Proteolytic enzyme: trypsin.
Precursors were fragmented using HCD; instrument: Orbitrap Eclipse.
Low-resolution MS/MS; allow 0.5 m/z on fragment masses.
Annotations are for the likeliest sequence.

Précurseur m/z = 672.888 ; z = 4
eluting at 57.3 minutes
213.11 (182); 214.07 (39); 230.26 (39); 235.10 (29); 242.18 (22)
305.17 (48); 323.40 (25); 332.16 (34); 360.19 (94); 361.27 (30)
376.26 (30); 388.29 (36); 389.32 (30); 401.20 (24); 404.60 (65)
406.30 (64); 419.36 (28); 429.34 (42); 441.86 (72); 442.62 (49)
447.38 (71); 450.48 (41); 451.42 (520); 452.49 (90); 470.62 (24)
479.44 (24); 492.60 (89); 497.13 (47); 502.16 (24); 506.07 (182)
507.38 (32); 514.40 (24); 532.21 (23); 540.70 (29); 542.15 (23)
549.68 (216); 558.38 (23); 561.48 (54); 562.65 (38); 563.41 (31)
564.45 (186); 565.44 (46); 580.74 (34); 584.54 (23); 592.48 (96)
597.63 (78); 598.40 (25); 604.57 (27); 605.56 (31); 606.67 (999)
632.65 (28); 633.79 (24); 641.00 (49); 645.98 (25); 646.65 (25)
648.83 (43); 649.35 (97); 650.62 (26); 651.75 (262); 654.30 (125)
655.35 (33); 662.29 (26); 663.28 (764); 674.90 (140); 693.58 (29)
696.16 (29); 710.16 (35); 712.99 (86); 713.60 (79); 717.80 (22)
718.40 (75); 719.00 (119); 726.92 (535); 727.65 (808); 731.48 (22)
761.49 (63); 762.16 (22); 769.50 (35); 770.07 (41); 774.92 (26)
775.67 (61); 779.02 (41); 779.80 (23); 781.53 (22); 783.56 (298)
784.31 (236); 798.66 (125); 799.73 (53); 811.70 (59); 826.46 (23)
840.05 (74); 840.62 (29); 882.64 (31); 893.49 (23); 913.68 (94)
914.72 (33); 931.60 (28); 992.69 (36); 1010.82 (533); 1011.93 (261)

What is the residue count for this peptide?
19 residues in total.

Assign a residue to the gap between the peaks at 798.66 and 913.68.
The residue matching the gap of 115.02 is aspartate (D), residue mass 115.03.

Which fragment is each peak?
| m/z | ion |
|---|---|
| 451.42 | y_1 |
| 564.45 | y_2 |
| 651.75 | y_3 |
| 798.66 | y_4 |
| 913.68 | y_5 |
| 1010.82 | y_6 |
| 506.07 | y_6(2+) |
| 561.48 | b_3 |
| 811.70 | b_5 |
| 882.64 | b_6 |
| 492.60 | b_7(2+) |
| 549.68 | b_8(2+) |
| 606.67 | b_9(2+) |
| 663.28 | b_10(2+) |
| 726.92 | b_11(2+) |
| 654.30 | b_10-H2O(2+) |
| 783.56 | b_12(2+) or a_5 |
| 452.49 | y_1 iso1 |
| 565.44 | y_2 iso1 |
| 799.73 | y_4 iso1 |
| 914.72 | y_5 iso1 |
| 1011.93 | y_6 iso1 |

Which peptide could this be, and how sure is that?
{"[TMTpro]-ANALHATNNLQIIPDFSLK[TMTpro]": "99%"}

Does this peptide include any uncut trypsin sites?
None present.